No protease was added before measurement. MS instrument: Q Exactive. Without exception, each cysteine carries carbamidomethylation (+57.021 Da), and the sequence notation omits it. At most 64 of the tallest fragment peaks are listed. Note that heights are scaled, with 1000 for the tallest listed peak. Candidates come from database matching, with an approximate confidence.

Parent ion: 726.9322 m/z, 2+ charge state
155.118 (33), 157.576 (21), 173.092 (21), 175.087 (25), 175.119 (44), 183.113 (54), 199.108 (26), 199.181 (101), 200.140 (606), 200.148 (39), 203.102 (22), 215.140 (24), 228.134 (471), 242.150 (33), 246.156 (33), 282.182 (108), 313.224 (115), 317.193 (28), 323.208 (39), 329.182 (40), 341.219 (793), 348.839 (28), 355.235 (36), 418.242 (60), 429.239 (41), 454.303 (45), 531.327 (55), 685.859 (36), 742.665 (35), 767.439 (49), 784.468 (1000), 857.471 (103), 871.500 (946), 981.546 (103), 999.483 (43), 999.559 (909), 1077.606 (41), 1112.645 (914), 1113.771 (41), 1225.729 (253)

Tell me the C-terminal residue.
Arginine, symbol R.

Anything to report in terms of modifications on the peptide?
No, there is none to report.

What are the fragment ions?
175.119  y(1) +R
246.156  y(2) +A
317.193  y(3) +A
418.242  y(4) +T
531.327  y(5) +L
784.468  y(8) +PGV
871.500  y(9) +S
999.559  y(10) +Q
1112.645  y(11) +L
1225.729  y(12) +L
228.134  b(2) +NL
341.219  b(3) +L
454.303  b(4) +L
767.439  y(8)-NH3
981.546  y(10)-H2O
323.208  b(3)-H2O
200.140  a(2)
313.224  a(3)
173.092  int TA
215.140  int LT
242.150  int LQ
329.182  int LQS
355.235  int LLQ

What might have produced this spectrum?
#1 NLLLQSPGVLTAAR, 0.99